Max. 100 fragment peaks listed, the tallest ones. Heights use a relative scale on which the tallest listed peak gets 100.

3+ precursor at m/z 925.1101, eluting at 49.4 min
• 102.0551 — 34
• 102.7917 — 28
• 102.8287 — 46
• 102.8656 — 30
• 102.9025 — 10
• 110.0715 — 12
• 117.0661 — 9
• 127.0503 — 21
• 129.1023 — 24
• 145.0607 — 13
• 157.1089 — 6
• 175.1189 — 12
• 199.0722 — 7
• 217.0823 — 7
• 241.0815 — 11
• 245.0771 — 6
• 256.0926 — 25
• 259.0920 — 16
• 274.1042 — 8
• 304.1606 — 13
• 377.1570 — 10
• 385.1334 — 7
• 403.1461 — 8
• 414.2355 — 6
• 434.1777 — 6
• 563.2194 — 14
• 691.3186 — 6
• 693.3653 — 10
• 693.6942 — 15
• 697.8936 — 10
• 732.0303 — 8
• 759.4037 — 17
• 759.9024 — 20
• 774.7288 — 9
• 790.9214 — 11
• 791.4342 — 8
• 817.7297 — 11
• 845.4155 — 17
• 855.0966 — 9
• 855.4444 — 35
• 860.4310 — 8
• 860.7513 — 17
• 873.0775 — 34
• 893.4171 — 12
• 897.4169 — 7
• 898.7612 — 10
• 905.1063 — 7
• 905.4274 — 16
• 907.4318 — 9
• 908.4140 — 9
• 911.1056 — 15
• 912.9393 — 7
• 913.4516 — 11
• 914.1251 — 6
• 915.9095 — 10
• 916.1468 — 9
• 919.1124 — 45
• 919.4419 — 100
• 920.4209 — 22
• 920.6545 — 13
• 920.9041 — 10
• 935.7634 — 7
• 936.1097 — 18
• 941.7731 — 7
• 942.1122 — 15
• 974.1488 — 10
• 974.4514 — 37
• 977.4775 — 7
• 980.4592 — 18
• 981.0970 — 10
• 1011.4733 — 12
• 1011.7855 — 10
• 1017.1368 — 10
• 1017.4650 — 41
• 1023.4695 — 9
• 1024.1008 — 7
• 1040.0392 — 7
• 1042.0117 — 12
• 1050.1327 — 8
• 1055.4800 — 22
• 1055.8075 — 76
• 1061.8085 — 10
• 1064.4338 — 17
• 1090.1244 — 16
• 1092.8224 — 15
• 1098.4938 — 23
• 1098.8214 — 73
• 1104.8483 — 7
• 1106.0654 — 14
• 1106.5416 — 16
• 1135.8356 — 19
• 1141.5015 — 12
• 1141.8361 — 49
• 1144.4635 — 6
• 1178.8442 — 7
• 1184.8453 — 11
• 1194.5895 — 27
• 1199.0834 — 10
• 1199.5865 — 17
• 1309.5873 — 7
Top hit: [Gln->pyro-Glu]-QQHGEKEEDEGEQPRPFPFPRPR (very likely)
Modifications: cyclisation to pyroglutamate on the N-terminus | Formula: C121H177N37O39 | Calculated mass: 2772.3004 Da | Bonds covered: 10 of 22 | Neutral mass: 2772.308 Da
Interpreted peaks: 175.1189 -> y1 +R, 697.8936 -> y11^2, 790.9214 -> y13^2 +GE, 855.4444 -> y14^2 +E, 977.4775 -> y16^2 +ED, 1042.0117 -> y17^2 +E, 1106.0654 -> y18^2 +K, 1199.0834 -> y20^2 +GE, 845.4155 -> y21^3 +H, 377.1570 -> b3 +[Gln->pyro-Glu]-QQH, 434.1777 -> b4 +G, 563.2194 -> b5 +E, 691.3186 -> b6 +K, 1064.4338 -> b9 +EED, 157.1089 -> y1-H2O, 920.9041 -> b16-NH3^2, 919.1124 -> parent-H2O^3, 919.4419 -> parent-NH3^3, 102.0551 -> immonium E, 110.0715 -> immonium H, 1199.5865 -> y20^2 isotope

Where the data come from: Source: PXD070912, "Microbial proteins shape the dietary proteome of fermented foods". Digestion of the proteins employed trypsin. The measurements used Orbitrap Exploris 480 as the mass spectrometer and HCD for fragmentation.